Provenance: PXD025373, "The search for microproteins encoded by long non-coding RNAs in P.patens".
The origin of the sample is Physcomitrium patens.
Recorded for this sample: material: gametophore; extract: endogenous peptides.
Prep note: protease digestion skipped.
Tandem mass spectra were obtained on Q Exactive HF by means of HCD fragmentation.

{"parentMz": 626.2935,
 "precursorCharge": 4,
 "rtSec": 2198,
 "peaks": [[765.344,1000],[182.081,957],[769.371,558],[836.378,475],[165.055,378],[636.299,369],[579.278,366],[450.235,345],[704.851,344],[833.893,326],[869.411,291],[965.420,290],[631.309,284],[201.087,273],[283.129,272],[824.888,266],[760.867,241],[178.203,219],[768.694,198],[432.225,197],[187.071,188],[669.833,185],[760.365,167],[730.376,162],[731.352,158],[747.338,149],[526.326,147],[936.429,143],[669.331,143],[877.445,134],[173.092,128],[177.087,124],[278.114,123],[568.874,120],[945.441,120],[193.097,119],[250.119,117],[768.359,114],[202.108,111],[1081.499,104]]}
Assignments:
- b_7, 765.344
- y_1, 182.081
- y_13++, 769.371
- b_8, 836.378
- b_6, 636.299
- b_5, 579.278
- b_4, 450.235
- y_12++, 704.851
- y_14++, 833.893
- y_15++, 869.411
- b_9, 965.420
- y_5, 631.309
- int(AE), 201.087
- y_2, 283.129
- y_14-H2O++, 824.888
- y_13-H2O++ M+1, 760.867
- b_4-H2O, 432.225
- int(EG), 187.071
- y_11++ M+1, 669.833
- y_13-H2O++, 760.365
- y_6, 730.376
- b_7-H2O, 747.338
- b_17++, 936.429
- y_11++, 669.331
- y_7, 877.445
- int(AE-CO), 173.092
- y_9, 1081.499
Top hit: KYSAEGEAEEAKQGM(+15.99)FVKGYTY
Probability correct: 99%
Modified residues: oxidation on M15; Molecular formula: C111H164N26O38S; Matched intensity: 80%; Bond coverage: 14 of 21